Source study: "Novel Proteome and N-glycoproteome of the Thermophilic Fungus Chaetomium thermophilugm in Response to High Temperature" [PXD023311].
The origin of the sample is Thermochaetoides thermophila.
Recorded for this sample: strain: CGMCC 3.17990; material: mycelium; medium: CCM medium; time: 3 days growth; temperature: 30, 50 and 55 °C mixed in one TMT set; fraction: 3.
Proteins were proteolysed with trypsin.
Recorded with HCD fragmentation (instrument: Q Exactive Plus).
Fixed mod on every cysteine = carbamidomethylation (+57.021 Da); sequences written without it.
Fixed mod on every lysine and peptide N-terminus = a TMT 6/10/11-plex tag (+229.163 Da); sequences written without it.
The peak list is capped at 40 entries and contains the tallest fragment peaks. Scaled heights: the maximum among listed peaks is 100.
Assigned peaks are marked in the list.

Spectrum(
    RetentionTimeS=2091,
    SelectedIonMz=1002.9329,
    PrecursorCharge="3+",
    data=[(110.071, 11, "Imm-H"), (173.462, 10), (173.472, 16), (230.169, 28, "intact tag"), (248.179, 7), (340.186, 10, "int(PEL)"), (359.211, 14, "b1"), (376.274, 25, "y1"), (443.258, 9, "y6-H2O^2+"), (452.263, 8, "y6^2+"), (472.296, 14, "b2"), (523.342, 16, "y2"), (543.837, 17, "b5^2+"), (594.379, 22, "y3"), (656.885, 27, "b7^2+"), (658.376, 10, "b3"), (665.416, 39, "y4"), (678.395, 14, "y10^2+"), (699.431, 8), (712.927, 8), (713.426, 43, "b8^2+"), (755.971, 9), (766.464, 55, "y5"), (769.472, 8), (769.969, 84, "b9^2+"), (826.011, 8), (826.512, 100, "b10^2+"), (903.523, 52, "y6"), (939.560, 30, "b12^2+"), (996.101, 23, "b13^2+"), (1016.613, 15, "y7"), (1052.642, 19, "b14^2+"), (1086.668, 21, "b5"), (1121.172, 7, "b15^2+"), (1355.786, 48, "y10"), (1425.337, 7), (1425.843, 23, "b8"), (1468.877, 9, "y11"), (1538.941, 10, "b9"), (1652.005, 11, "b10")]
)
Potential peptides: {"EIWAKPELILPELLHTAAFK": "99%"}
Modifications: only the fixed ones; Monoisotopic mass: 3005.7926 Da; Precursor mass error: -5.2 ppm; Share of listed intensity explained: 91%; Backbone bonds with an ion: 16 of 19; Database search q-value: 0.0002; Source protein: Mitochondrial-processing peptidase subunit alpha (CTHT_0026780, G0S6M9); Location: 173-192